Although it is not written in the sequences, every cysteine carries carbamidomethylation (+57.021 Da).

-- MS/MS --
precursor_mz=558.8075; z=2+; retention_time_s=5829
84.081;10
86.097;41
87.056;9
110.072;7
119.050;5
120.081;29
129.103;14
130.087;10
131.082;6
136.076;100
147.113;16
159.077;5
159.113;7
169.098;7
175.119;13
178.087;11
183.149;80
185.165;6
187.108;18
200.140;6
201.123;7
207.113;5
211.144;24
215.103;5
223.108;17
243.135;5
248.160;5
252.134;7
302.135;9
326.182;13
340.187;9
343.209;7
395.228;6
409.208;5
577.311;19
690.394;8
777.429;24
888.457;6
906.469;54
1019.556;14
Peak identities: 175.119 (y1) | 343.209 (y3) | 577.311 (y5) | 690.394 (y6) | 777.429 (y7) | 906.469 (y8) | 1019.556 (y9) | 211.144 (b2) | 340.187 (b3) | 326.182 (y3-NH3) | 888.457 (y8-H2O) | 409.208 (b4-H2O) | 183.149 (a2) | 169.098 (PA internal) | 201.123 (SI internal) | 243.135 (IE internal) | 86.097 (imm. L/I) | 120.081 (imm. F)
Putative peptide: PIESISFPAR
Certainty: very strong, 99%
Modified residues: none
Calculated mass: 1115.5975 Da
Error: +2.6 ppm
Backbone bonds with an ion: 7 of 9
From protein: Ribosomal RNA-processing protein 12-like conserved domain-containing protein (CELE_Y46E12BL.2, Q965N8)
Position in protein: 819-828
Organism: Caenorhabditis elegans
Order taken from the database: S6-F7, P8-A9

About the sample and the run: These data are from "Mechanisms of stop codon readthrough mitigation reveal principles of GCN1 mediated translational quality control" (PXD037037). The study covers Caenorhabditis elegans and Homo sapiens. Protease used: trypsin. For these measurements the instrument was Q Exactive HF and fragmentation was done by HCD.